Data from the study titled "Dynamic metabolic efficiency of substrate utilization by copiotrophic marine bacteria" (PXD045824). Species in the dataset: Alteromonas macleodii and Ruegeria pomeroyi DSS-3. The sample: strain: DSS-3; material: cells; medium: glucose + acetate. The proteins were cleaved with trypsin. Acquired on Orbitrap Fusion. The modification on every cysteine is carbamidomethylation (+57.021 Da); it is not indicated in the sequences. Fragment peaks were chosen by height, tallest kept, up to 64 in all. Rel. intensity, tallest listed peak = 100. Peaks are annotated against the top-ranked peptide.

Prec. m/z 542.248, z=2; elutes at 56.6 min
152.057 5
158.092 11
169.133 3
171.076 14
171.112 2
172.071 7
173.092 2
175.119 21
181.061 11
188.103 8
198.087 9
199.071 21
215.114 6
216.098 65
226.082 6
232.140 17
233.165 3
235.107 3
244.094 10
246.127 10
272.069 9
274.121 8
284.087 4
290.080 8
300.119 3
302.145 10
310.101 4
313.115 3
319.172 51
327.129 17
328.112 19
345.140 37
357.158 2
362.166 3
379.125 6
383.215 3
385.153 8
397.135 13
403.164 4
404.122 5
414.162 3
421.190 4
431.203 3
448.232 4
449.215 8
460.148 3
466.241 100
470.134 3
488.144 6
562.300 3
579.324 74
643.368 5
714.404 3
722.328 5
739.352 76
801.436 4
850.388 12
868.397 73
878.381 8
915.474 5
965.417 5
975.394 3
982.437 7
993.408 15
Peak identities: 175.12 y1; 232.14 y2; 319.17 y3; 466.24 y4; 579.32 y5; 739.35 y6; 868.40 y7; 982.44 y8; 216.10 b2; 345.14 b3; 158.09 y1-17; 215.11 y2-17; 302.15 y3-17; 448.23 y4-18; 449.22 y4-17; 562.30 y5-17; 722.33 y6-17; 850.39 y7-18; 965.42 y8-17; 198.09 b2-18; 199.07 b2-17; 327.13 b3-18; 328.11 b3-17; 488.14 b4-17; 188.10 a2; 226.08 NE-18 internal; 235.11 FS internal; 244.09 NE internal; 246.13 CL-28 internal; 272.07 EC-18 internal; 274.12 CL internal; 290.08 EC internal; 385.15 ECL-18 internal; 403.16 ECL internal; 404.12 NEC internal; 421.19 CLF internal
Peptide: TNECLFSGR
Probability: 0.99
Alternative assignments: nothing close
PTMs: only the fixed ones
Formula: C44H70N14O16S
Theoretical neutral mass: 1082.4815 Da
Intensity explained: 84%
Bond coverage: 8 of 8
Species: Ruegeria pomeroyi
Precursor neutral mass: 1082.481 Da
Order not fixed by the main ion series: none